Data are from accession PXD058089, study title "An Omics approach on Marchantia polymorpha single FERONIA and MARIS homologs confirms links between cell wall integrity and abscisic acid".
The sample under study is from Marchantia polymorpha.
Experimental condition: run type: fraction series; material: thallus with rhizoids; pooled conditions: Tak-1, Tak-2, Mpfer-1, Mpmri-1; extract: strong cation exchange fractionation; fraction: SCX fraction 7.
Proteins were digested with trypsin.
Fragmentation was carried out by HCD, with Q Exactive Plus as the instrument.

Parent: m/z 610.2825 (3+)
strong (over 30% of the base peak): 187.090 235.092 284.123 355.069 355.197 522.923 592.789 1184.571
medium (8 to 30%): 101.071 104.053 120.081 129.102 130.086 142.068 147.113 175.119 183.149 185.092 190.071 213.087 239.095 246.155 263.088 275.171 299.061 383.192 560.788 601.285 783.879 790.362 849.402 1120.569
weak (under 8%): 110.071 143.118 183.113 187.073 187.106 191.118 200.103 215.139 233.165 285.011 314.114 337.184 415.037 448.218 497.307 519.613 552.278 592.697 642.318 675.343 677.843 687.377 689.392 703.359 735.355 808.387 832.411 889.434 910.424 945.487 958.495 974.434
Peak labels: 147.113 (y(1) +K), 275.171 (y(2) +Q), 974.434 (y(8)), 1184.571 (y(10) +PI), 592.789 (y(10) 2+), 642.318 (y(11) 2+ +V), 677.843 (y(12) 2+ +A), 735.355 (y(13) 2+ +D), 783.879 (y(14) 2+ +P), 522.923 (y(14) 3+), 849.402 (y(15) 2+ +M), 263.088 (b(2) +MM), 129.102 (y(1)-H2O), 130.086 (y(1)-NH3), 1120.569 (y(10)-CH4SO), 560.788 (y(10)-CH4SO 2+), 703.359 (y(13)-CH4SO 2+), 235.092 (a(2)), 284.123 (internal PDA), 383.192 (internal PDAV), 101.071 (imm(Q)), 104.053 (imm(M)), 110.071 (imm(H))
Top hit: MMPDAVPISAHQM(+15.99)EQK [0.99]
Modifications: oxidation on M13
Molecular formula: C76H125N21O25S3
Calculated monoisotopic mass: 1827.8318 Da
Mass error: -3.3 ppm
Bond coverage: 9 of 15
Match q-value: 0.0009
Measured neutral mass: 1827.826 Da
Residues the ladder does not order: P7-I8, S9-E14